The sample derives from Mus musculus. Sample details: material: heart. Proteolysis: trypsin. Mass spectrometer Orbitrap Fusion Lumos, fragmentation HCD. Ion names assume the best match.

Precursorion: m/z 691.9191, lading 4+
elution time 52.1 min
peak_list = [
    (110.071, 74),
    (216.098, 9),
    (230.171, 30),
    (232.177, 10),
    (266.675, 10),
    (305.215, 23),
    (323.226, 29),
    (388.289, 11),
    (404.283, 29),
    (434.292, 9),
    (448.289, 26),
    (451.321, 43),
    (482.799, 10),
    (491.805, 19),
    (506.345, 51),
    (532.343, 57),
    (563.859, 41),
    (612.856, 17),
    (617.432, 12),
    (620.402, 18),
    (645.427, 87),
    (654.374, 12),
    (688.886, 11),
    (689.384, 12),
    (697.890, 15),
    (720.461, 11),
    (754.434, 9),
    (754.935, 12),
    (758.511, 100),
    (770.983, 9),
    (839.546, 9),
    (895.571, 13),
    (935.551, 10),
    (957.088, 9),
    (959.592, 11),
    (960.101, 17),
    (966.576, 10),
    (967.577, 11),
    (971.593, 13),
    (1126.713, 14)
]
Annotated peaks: 110.071: imm(H) | 216.098: int. SQ | 305.215: tag ion | 404.283: b1 | 434.292: y1-NH3 | 448.289: b5^2 | 451.321: y1 | 482.799: b6-H2O^2 | 491.805: b6^2 | 506.345: y3^2 | 532.343: b2 | 563.859: y4^2 | 612.856: b8^2 | 617.432: a3 | 620.402: y5^2 | 645.427: b3 | 654.374: b9-H2O^2 | 697.890: b10-H2O^2 | 720.461: y7^2 | 754.434: b11-H2O^2 | 754.935: b11-H2O^2 13C | 758.511: b4 | 770.983: y8^2 | 895.571: b5 | 935.551: y11^2 | 1126.713: y4
What it could be:
#1 [TMTpro]-VQLLHSQNTSLIN[Deamidated]QK[TMTpro]K[TMTpro] (0.95)
PTMs: a TMTpro tag on the N-terminus, deamidation on N13, a TMTpro tag on K15 and a TMTpro tag on K16; Elemental formula: C104[13C]21H213N27[15N]6O35; Calculated monoisotopic mass: 2763.6428 Da; Share of listed intensity explained: 79%; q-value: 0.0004; Observed mass: 2763.647 Da